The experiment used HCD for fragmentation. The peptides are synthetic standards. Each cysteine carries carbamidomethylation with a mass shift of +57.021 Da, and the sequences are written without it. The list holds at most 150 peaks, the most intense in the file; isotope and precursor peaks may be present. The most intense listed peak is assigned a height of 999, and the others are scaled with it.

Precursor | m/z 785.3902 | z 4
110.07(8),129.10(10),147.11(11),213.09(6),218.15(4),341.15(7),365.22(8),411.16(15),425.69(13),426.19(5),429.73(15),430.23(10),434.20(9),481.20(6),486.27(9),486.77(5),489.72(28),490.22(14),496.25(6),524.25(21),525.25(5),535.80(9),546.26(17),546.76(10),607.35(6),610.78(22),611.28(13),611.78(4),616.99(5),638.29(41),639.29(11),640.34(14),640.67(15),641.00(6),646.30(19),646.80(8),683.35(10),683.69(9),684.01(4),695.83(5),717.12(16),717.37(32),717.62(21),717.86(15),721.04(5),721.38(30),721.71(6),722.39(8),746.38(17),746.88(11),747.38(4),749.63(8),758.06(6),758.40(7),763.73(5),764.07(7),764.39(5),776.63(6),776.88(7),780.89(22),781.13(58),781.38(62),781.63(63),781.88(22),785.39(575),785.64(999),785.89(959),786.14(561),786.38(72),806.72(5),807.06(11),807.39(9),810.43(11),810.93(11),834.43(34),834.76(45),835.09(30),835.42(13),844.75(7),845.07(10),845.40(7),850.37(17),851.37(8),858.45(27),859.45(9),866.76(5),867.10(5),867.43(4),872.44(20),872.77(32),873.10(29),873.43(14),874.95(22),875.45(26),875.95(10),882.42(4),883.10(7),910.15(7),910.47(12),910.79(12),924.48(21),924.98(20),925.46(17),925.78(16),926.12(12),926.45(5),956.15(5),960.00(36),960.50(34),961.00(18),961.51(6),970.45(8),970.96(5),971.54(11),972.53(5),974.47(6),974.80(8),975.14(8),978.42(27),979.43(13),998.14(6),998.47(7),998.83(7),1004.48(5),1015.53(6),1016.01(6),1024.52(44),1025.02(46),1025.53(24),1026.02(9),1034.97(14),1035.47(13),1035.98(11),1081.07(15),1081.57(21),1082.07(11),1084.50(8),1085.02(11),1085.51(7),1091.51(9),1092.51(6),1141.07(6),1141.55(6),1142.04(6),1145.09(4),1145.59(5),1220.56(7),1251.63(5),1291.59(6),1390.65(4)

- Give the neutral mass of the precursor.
  Applying (m/z − 1.00728) × 4 yields 3137.532 Da.

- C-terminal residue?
  Lysine (K).

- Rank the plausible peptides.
  1. SGEHLNPDQLEAVEKYEEVLHNLEFAK	0.99

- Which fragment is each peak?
  147.11: y1 | 218.15: y2 | 365.22: y3 | 607.35: y5 | 721.38: y6 | 858.45: y7 | 429.73: y7^2 | 971.54: y8 | 486.27: y8^2 | 535.80: y9^2 | 746.38: y12^2 | 810.43: y13^2 | 874.95: y14^2 | 924.48: y15^2 | 960.00: y16^2 | 640.34: y16^3 | 1024.52: y17^2 | 683.35: y17^3 | 1081.07: y18^2 | 721.04: y18^3 | 1145.09: y19^2 | 763.73: y19^3 | 834.43: y21^3 | 872.44: y22^3 | 910.15: y23^3 | 998.83: y25^3 | 411.16: b4 | 524.25: b5 | 638.29: b6 | 850.37: b8 | 425.69: b8^2 | 978.42: b9 | 489.72: b9^2 | 1091.51: b10 | 546.26: b10^2 | 1220.56: b11 | 610.78: b11^2 | 1291.59: b12 | 646.30: b12^2 | 1390.65: b13 | 695.83: b13^2 | 970.45: b17^2 | 1034.97: b18^2 | 1084.50: b19^2 | 1141.07: b20^2 | 806.72: b21^3 | 844.75: b22^3 | 882.42: b23^3 | 925.46: b24^3 | 974.47: b25^3 | 998.14: b26^3 | 129.10: y1-H2O | 1015.53: y17-H2O^2 | 1016.01: y17-NH3^2 | 481.20: b9-NH3^2 | 496.25: a5 | 780.89: prec-H2O^4 | 781.13: prec-NH3^4 | 785.39: prec^4 | 213.09: internal-PD | 341.15: internal-PDQ | 110.07: imm H | 426.19: b8^2 iso1 | 430.23: y7^2 iso1 | 486.77: y8^2 iso1 | 490.22: b9^2 iso1 | 525.25: b5 iso1 | 546.76: b10^2 iso1 | 611.28: b11^2 iso1 | 611.78: b11^2 iso2 | 639.29: b6 iso1 | 640.67: y16^3 iso1 | 641.00: y16^3 iso2 | 646.80: b12^2 iso1 | 683.69: y17^3 iso1 | 722.39: y6 iso1 | 746.88: y12^2 iso1 | 747.38: y12^2 iso2 | 781.38: prec-NH3^4 iso1 | 781.63: prec-NH3^4 iso2 | 781.88: prec-NH3^4 iso3 | 785.64: prec^4 iso1 | 785.89: prec^4 iso2 | 786.14: prec^4 iso3 | 807.06: b21^3 iso1 | 807.39: b21^3 iso2 | 810.93: y13^2 iso1 | 834.76: y21^3 iso1 | 835.09: y21^3 iso2 | 835.42: y21^3 iso3 | 851.37: b8 iso1 | 859.45: y7 iso1 | 872.77: y22^3 iso1 | 873.10: y22^3 iso2 | 873.43: y22^3 iso3 | 875.45: y14^2 iso1 | 875.95: y14^2 iso2 | 924.98: y15^2 iso1 | 960.50: y16^2 iso1 | 961.00: y16^2 iso2 | 970.96: b17^2 iso1 | 979.43: b9 iso1 | 998.47: b26^3 iso1 | 1025.02: y17^2 iso1 | 1025.53: y17^2 iso2 | 1026.02: y17^2 iso3 | 1035.47: b18^2 iso1 | 1035.98: b18^2 iso2 | 1081.57: y18^2 iso1 | 1082.07: y18^2 iso2 | 1092.51: b10 iso1 | 1145.59: y19^2 iso1